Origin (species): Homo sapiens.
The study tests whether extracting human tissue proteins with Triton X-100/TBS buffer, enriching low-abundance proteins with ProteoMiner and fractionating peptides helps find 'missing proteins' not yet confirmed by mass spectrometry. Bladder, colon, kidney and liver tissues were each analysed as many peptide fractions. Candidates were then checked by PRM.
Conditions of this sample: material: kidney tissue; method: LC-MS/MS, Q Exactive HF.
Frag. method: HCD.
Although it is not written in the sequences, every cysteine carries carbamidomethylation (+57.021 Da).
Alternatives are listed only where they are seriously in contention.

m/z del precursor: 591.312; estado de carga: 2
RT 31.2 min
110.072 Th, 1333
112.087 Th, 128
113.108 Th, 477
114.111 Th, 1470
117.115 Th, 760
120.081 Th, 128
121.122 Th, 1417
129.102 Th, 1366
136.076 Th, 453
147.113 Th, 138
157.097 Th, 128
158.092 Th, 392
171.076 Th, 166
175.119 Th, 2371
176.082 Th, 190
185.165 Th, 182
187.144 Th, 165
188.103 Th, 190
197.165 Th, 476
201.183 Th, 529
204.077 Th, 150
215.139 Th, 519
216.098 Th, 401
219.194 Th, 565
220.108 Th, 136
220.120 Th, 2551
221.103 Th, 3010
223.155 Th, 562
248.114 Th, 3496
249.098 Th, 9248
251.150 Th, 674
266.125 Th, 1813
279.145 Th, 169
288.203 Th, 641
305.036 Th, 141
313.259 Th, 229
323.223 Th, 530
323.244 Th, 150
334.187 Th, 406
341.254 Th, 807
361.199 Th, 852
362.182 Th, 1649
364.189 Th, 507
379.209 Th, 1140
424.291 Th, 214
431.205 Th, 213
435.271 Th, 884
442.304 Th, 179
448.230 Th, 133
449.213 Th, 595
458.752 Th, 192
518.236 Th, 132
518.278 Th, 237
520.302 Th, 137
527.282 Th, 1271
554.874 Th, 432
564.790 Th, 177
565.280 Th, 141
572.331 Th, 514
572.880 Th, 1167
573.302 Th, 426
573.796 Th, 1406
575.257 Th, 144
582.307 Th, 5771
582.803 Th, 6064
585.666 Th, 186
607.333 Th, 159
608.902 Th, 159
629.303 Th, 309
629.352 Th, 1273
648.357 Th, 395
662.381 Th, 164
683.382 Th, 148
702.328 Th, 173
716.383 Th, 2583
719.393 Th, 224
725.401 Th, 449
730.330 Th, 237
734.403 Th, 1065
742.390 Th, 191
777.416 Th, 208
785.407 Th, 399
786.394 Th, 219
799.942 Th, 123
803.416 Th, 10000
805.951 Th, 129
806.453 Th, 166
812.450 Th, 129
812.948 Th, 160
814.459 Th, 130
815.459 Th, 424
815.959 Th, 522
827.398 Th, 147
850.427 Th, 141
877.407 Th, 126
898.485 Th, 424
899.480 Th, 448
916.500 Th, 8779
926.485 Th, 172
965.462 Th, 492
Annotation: 175.119: y1; 288.203: y2; 435.271: y3; 572.331: y4; 629.352: y5; 716.383: y6; 803.416: y7; 916.500: y8; 458.752: y8^2+; 527.282: y9^2+; 266.125: b2; 379.209: b3; 158.092: y1-17; 785.407: y7-18; 786.394: y7-17; 898.485: y8-18; 899.480: y8-17; 518.278: y9-18^2+; 248.114: b2-18; 249.098: b2-17; 361.199: b3-18; 362.182: b3-17; 448.230: b4-18; 449.213: b4-17; 730.330: b7-17; 582.307: prec-18^2+; 582.803: prec-17^2+; 223.155: int(HL-28); 251.150: int(HL); 110.072: imm H; 112.087: imm R-17; 120.081: imm F
Suggested sequence: QHLSSGHFLR, probability 99%
Elemental formula: C52H80N18O14
Intensity explained: 68%
Bond coverage: 9 of 9
Protein: Adenylate kinase 4, mitochondrial (AK4, P27144)
Precursor neutral mass: 1180.609 Da
Residues the ladder does not order: none